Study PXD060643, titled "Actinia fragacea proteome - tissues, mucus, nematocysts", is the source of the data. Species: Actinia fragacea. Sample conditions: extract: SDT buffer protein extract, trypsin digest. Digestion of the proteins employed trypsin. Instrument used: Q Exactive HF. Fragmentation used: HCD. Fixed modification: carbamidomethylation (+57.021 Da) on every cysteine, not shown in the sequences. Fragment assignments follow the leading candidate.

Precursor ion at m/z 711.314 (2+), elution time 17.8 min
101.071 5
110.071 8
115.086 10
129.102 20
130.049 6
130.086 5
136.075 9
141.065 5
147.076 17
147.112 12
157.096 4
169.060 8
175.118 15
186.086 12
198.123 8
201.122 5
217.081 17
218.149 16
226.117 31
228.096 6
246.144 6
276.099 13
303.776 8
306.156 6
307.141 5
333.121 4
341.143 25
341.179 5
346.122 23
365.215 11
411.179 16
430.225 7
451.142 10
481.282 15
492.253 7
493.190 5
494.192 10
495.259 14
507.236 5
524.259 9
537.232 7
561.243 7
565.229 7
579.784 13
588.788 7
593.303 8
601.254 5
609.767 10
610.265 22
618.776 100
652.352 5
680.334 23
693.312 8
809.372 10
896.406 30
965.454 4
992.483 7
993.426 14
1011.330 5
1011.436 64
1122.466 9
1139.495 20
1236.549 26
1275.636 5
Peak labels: 175.118 y1; 306.156 y2; 492.253 y4; 593.303 y5; 680.334 y6; 809.372 y7; 896.406 y8; 1011.436 y9; 1139.495 y10; 1236.549 y11; 618.776 y11^2; 186.086 b2; 993.426 y9-H2O; 1122.466 y10-NH3; 561.243 y10-H2O^2; 609.767 y11-H2O^2; 610.265 y11-NH3^2; 169.060 b2-NH3; 198.123 internal-PQ-CO; 217.081 internal-SE; 226.117 internal-PQ; 341.143 internal-PQD; 101.071 Q immonium
Peptide: ANPQDSESTSVMR
P(correct): 0.90
Bond coverage: 10 of 12 | Protein match: LOW QUALITY PROTEIN: dynein heavy chain 8, axonemal-like (LOC116303772, A0A6P8ISM8) | Precursor neutral mass: 1420.613 Da | Order not shown by the fragments: A1-N2, S10-V11